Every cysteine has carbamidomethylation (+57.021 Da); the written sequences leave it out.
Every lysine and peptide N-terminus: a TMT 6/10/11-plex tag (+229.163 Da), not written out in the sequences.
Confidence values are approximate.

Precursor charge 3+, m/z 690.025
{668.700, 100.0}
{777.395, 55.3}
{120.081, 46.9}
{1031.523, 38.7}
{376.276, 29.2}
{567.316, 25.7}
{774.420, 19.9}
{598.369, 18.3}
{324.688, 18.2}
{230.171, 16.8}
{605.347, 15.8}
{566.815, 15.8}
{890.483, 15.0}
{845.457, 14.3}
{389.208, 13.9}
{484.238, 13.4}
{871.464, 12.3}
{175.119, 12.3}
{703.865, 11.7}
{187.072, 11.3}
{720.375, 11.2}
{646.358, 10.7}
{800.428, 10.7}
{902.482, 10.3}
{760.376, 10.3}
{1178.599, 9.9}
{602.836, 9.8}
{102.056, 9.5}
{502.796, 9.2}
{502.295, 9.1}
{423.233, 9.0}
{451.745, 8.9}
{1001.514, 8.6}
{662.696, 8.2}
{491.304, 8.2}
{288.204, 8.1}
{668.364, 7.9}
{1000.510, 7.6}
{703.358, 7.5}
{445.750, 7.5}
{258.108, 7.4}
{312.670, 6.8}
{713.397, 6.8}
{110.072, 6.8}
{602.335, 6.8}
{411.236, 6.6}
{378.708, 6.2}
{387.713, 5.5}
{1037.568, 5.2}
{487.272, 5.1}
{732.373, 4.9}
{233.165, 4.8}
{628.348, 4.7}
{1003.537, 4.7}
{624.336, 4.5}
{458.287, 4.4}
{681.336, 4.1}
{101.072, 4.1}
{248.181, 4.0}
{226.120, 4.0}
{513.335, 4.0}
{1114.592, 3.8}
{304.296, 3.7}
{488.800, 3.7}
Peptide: LDSTQAGEFLGDNDK
Confidence in the match: near certain
Modified residues: only the fixed ones
Calculated mass: 2067.0526 Da
Backbone bonds with an ion: 12 of 14
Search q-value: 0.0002
Stretches of unproven order: L1-D2, S3-T4
Annotation: y5 at 777.395, Imm-F at 120.081, b8 at 1031.523, y1 at 376.276, b5 at 774.420, intact tag at 230.171, y3 at 605.347, y6 at 890.483, b6 at 845.457, internal GE at 187.072, y4 at 720.375, b4 at 646.358, b7 at 902.482, y5-NH3 at 760.376, b9 at 1178.599, Imm-E at 102.056, y2 at 491.304, y4-NH3 at 703.358, y6^2+ at 445.750, internal AGE at 258.108, b4-H2O at 628.348, b2 at 458.287, Imm-Q at 101.072

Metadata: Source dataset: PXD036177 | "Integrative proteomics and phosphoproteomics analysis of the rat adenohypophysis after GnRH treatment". Sample species: Rattus norvegicus. Experimental condition: material: adenohypophysis; multiplexed conditions: negative control and GnRH (gonadorelin) treated. Digestion protease: trypsin. Spectra from Q Exactive HF, fragmentation method HCD.